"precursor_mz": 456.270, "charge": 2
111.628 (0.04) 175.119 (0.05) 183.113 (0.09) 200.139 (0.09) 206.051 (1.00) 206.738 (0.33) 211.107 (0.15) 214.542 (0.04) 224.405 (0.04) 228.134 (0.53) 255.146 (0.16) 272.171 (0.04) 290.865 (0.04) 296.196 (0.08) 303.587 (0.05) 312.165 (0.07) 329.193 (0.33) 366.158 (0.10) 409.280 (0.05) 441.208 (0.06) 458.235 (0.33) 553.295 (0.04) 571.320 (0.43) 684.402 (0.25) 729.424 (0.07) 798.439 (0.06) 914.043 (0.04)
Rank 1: LNIIEGPR (secure, 99%)
Molecular formula: C40H70N12O12
Share of listed intensity explained: 56%
Bonds covered: 7 of 7
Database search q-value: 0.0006
Organism: Pyrococcus furiosus
Neutral mass: 910.525 Da
Stretches of unproven order: none
Assignments: 175.119: y1; 200.139: a2; 211.107: b2-NH3; 228.134: b2; 255.146: y2-NH3; 272.171: y2; 312.165: y3-NH3; 329.193: y3; 441.208: y4-NH3; 458.235: y4; 571.320: y5; 684.402: y6; 798.439: y7

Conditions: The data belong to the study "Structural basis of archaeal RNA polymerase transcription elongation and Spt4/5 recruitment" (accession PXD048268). Derived from Pyrococcus furiosus. Cleavage enzyme: trypsin. Run on Q Exactive HF.